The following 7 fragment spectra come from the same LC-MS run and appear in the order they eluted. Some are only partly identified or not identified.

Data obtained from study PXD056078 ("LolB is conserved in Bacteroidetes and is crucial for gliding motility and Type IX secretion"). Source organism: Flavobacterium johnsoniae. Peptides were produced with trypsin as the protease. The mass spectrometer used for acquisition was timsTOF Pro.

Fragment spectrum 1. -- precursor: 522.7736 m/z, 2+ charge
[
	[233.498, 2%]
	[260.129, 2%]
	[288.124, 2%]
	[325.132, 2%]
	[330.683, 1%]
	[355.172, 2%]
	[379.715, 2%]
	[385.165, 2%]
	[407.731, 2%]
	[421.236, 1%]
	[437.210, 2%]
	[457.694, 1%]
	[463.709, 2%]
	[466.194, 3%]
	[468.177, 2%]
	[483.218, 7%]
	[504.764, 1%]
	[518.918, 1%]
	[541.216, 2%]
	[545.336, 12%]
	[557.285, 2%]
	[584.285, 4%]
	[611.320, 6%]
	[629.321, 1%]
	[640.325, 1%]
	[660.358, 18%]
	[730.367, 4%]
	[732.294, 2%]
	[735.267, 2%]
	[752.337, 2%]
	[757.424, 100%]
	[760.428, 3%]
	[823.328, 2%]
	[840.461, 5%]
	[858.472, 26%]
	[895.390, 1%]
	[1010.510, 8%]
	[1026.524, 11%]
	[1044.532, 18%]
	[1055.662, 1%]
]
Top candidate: no reliable match

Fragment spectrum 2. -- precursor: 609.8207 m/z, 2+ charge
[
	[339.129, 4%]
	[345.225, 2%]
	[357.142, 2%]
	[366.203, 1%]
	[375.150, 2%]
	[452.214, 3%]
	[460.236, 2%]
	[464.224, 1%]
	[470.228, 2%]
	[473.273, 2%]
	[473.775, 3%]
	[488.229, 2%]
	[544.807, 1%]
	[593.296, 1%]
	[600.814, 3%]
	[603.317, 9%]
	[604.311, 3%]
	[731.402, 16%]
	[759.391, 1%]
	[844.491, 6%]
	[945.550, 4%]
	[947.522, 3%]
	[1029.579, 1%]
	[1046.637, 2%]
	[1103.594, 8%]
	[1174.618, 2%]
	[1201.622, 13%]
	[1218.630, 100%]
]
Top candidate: N(+0.98)GTTLKEEAVR, probability 98%
Peak annotations: y3+ (345.225), b4-H2O+ (357.142), y6++ (366.203), b4+ (375.150), b9-H2O++ (464.224), b5-H2O+ (470.228), y8++ (473.273), b5+ (488.229), parent-H2O++ (600.814), y5+ (603.317), y6+ (731.402), y7+ (844.491), y8+ (945.550), y10+ (1103.594), parent+ (1218.630)

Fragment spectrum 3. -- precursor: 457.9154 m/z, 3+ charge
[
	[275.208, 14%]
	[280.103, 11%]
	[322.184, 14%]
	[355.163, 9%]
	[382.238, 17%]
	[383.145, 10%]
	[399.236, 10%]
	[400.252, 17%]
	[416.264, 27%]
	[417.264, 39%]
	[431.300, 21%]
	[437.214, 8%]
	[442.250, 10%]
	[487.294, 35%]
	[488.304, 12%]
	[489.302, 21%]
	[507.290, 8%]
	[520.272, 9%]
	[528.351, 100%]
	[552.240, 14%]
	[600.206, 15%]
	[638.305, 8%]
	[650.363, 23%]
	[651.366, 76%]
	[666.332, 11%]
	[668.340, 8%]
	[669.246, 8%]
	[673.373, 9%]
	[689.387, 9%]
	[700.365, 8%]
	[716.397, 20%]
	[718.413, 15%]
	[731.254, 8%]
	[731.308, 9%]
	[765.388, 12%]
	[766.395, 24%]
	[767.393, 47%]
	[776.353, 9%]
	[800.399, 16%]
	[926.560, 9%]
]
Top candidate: EMANN(+0.98)GLIPGVKK, probability 75%
Peak annotations: y2+ (275.208), y4+ (431.300), y5+ (528.351), b6-H2O+ (600.206), b7+ (731.308), y9+ (926.560)

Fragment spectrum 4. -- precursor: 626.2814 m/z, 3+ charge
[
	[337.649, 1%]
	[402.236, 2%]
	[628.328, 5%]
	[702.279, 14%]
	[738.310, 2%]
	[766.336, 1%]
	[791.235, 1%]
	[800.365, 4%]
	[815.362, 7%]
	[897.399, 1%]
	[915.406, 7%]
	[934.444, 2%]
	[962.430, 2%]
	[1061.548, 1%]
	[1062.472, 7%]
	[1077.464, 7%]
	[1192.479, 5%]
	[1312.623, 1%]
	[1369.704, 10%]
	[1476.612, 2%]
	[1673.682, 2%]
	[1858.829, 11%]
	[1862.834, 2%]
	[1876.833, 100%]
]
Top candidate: C(+39.99)GGHLGHIFDDGPEPTGK, probability 65%
Peak annotations: y4+ (402.236), y6+ (628.328), b7+ (702.279), b14++ (738.310), y8+ (800.365), b8+ (815.362), y9-H2O+ (897.399), y9+ (915.406), b9+ (962.430), y10+ (1062.472), b10+ (1077.464), b11+ (1192.479), y12+ (1312.623), b16+ (1673.682), parent+ (1876.833)

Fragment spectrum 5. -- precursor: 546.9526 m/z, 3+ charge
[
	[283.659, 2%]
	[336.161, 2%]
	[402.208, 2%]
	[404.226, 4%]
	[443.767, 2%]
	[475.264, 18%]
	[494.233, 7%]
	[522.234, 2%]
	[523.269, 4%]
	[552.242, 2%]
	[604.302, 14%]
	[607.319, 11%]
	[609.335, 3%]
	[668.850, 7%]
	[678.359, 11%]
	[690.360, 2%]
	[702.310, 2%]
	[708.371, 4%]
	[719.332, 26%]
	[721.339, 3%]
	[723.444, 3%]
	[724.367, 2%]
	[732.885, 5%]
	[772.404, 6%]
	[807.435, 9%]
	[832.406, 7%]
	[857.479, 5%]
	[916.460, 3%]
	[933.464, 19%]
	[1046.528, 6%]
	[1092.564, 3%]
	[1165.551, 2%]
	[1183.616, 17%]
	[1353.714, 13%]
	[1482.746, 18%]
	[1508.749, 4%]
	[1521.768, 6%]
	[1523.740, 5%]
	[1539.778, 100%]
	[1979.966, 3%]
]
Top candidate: VGEGIHLTLN(+0.98)ENSVR, probability 99%
Peak annotations: b8++ (404.226), y4+ (475.264), y5+ (604.302), y12-NH3++ (668.850), y6-NH3+ (702.310), y6+ (719.332), b14-NH3++ (724.367), y13-H2O++ (732.885), b8+ (807.435), y7+ (832.406), y8+ (933.464), y9+ (1046.528), y10+ (1183.616), y12+ (1353.714), y13+ (1482.746), y14-H2O+ (1521.768), y14+ (1539.778)

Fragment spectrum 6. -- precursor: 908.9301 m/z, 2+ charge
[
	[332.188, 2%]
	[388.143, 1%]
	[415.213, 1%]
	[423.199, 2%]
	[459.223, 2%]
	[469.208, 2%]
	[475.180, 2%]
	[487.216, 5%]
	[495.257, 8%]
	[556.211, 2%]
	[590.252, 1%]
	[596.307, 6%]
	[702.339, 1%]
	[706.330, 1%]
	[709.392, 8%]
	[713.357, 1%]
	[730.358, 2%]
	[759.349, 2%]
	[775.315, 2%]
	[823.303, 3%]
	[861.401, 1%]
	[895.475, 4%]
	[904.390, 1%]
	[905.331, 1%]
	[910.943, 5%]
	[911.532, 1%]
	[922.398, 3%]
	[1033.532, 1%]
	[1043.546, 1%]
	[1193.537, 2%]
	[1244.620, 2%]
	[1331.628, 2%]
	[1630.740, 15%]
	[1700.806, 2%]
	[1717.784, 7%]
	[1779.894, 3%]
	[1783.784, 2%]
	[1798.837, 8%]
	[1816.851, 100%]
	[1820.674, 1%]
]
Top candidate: VSN(+0.98)GGASSNFWLTYAGGK, probability 85% or VSNGGASSN(+0.98)FWLTYAGGK, probability 5%
The site of the modification is ambiguous.
Peak annotations under the best match: y4+ (332.188), a6+ (459.223), b6-H2O+ (469.208), b6+ (487.216), y5+ (495.257), y6+ (596.307), y7+ (709.392), b9+ (775.315), y8+ (895.475), b10-H2O+ (904.390), b10+ (922.398), y16+ (1630.740), y17+ (1717.784), parent+ (1816.851)

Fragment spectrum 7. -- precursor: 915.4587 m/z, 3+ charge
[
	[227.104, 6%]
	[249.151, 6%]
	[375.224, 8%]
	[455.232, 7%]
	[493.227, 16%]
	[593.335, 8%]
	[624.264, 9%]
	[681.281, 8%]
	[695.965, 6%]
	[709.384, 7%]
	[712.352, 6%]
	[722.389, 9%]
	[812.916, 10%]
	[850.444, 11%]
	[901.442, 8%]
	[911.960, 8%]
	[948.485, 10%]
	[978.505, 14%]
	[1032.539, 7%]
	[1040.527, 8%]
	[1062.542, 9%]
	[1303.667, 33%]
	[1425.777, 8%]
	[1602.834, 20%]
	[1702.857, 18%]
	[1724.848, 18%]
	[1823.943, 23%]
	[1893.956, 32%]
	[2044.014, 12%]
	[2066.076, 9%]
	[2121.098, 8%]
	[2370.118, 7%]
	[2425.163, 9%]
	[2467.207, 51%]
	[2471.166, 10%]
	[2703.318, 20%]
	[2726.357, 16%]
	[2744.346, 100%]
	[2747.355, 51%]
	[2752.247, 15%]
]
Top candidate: YITDMGGIAVTPSIPEVQQEFASLR and a sodium ion in place of a proton (+21.982 Da), position not fixed by the fragments, probability 40%
Peak annotations: b4+ (493.227), y5+ (593.335), b5+ (624.264), b6+ (681.281), y6+ (722.389), y7+ (850.444), y16++ (911.960), y8+ (978.505), y19++ (1032.539), y17+ (1893.956), y20+ (2121.098), b22+ (2370.118), parent+ (2744.346)